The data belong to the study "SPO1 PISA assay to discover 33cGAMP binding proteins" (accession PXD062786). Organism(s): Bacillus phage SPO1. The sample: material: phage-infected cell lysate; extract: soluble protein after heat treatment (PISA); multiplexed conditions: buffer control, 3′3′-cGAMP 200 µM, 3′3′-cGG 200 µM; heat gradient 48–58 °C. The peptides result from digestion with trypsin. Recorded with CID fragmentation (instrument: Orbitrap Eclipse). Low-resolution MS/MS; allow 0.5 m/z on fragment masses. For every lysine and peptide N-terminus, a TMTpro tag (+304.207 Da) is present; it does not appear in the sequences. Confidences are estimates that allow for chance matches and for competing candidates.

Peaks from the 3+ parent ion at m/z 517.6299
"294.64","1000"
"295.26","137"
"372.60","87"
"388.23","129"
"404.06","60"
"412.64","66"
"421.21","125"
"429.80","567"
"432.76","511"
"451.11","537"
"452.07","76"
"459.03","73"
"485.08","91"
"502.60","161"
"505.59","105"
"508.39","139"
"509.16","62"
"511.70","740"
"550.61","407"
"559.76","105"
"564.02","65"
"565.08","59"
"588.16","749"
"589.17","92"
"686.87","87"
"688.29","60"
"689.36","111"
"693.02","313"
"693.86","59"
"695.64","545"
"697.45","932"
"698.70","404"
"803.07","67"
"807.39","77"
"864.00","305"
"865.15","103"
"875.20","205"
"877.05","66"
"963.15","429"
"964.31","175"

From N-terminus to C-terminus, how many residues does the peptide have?
Its length is 9 residues.

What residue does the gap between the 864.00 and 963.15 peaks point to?
They sit 99.15 apart, and that matches valine (V) (residue mass 99.07).

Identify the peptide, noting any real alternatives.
{"GTTENGVHK": 0.99}

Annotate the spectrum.
mz,ion
294.64,y2(2+)
372.60,y4(2+)
404.06,b5(2+)
429.80,y5(2+)
432.76,b6(2+)
451.11,y1
452.07,y1 iso1
485.08,y6-H2O(2+)
511.70,precursor-H2O(3+)
550.61,b8(2+)
564.02,b3
588.16,y2
589.17,y2 iso1
693.02,b4
693.86,b4 iso1
864.00,b6
865.15,b6 iso1
963.15,b7
964.31,b7 iso1